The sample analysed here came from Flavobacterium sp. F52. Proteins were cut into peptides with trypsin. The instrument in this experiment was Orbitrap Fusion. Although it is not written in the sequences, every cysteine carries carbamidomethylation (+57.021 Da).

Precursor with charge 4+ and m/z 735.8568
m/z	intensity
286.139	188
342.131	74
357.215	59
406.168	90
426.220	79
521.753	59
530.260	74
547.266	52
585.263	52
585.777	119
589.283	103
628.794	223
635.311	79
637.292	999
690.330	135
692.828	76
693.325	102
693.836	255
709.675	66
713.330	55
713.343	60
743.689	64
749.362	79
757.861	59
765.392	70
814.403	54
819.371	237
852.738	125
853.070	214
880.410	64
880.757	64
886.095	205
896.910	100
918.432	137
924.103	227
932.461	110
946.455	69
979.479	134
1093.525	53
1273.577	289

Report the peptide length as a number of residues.
25 residues in total.

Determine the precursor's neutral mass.
By the relation M = (m/z − 1.00728) × 4, M is 2939.398 Da.

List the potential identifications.
1. GIDVDNVTHVVNYQLPDEIETYNHR (very strong)

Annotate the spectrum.
286.139 b3
342.131 int. PDE
406.168 int. NYQ
426.220 y3
589.283 y4
637.292 y10^2
690.330 y5
693.325 y23^4
693.836 y11^2
709.675 y17^3
713.343 b7
757.861 y12^2
819.371 y6
852.738 y21^3
853.070 y21^3+i
924.103 y23^3
932.461 y7
1273.577 y10